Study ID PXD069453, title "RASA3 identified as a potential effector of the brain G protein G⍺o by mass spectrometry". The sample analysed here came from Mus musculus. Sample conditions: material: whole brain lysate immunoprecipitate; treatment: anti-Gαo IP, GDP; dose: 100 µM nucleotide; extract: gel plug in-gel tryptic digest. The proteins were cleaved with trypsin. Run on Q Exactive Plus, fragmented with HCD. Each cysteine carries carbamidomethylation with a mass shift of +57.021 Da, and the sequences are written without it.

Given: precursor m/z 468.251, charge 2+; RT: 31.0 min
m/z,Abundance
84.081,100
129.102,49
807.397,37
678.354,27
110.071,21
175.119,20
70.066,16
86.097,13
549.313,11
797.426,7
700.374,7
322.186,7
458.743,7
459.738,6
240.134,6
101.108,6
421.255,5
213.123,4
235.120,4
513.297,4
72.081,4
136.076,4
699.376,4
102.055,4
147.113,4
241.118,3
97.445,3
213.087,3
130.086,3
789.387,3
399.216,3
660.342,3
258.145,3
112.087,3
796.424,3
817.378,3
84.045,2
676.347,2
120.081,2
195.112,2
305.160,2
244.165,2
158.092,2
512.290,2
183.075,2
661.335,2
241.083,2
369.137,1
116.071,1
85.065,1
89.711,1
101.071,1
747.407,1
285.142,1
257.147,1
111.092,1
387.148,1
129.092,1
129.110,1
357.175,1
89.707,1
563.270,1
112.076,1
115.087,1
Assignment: KEEQVFR (99%)
Calculated mass: 934.4872 Da; Bond coverage: 6 of 6; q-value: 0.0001; From protein: Unconventional myosin-Va (Myo5a, Q99104); Residues: 1179-1185; Species: Mus musculus; Precursor neutral mass: 934.487 Da
Assignments: 84.081 [Imm-K-NH3]; 807.397 [y6]; 678.354 [y5]; 175.119 [y1]; 549.313 [y4]; 322.186 [y2]; 459.738 [precursor-NH3 2+]; 240.134 [b2-H2O]; 101.108 [a1]; 421.255 [y3]; 72.081 [Imm-V]; 102.055 [Imm-E]; 241.118 [b2-NH3]; 789.387 [y6-H2O]; 660.342 [y5-H2O]; 258.145 [b2]; 112.087 [Imm-R-NH3]; 84.045 [Imm-E-H2O]; 120.081 [Imm-F]; 305.160 [y2-NH3]; 158.092 [y1-NH3]; 661.335 [y5-NH3]; 369.137 [internal EEQ-H2O]; 101.071 [Imm-Q]; 387.148 [internal EEQ]; 357.175 [internal EQV]